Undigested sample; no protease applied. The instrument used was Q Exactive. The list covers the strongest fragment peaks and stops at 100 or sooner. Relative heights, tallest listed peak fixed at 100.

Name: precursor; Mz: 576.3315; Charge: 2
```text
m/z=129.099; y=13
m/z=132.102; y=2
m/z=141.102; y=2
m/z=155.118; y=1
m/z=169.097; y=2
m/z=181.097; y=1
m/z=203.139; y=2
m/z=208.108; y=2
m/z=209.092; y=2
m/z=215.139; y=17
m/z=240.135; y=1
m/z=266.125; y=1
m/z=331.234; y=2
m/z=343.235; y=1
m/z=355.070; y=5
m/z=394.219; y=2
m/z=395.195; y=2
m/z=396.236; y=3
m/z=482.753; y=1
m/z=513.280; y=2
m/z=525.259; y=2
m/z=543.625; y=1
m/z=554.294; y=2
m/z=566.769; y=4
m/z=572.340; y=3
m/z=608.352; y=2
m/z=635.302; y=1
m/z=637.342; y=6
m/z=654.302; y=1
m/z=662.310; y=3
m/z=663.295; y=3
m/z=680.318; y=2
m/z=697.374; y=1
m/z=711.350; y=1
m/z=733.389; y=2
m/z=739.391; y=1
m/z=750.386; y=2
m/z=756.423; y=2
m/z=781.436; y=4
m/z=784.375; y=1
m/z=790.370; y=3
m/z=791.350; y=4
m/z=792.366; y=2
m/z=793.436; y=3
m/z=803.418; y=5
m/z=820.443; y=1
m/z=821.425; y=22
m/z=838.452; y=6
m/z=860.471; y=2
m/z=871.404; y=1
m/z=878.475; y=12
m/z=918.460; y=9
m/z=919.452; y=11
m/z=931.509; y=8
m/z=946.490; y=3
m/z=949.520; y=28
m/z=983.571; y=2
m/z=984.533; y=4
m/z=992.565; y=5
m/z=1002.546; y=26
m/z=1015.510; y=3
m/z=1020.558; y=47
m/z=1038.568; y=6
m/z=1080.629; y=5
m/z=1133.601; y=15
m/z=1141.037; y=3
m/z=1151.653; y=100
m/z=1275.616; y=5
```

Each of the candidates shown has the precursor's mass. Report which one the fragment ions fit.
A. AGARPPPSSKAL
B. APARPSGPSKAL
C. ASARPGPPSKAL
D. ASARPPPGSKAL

B - APARPSGPSKAL. Ion matches (b and y): 7 for A, 13 for B, 8 for C and 8 for D.

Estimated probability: 99%
Matched peaks: 132.102 y1, 141.102 a2, 169.097 b2, 203.139 y2, 240.135 b3, 331.234 y3, 396.236 b4, 554.294 internal PSGPSK, 572.340 y6, 637.342 b7, 739.391 y8-NH3, 756.423 y8, 793.436 a9, 803.418 b9-H2O, 821.425 b9, 931.509 b10-H2O, 949.520 b10, 983.571 y10, 992.565 a11, 1002.546 b11-H2O, 1020.558 b11, 1151.653 p